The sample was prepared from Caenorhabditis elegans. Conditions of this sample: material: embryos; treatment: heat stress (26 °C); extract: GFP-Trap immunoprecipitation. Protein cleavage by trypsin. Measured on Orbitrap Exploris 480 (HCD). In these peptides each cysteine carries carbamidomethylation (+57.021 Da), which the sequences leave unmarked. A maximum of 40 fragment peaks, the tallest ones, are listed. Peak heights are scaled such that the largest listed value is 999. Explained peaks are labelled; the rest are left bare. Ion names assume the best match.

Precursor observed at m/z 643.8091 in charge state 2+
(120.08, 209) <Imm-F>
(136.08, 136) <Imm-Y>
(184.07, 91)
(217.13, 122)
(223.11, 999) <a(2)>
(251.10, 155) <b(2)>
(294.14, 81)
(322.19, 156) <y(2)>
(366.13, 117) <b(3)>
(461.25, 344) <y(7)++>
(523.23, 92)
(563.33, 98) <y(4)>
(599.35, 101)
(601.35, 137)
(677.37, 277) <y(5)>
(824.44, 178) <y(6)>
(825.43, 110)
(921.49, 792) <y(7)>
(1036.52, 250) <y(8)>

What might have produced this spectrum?
SYDPFNQIFR (99%)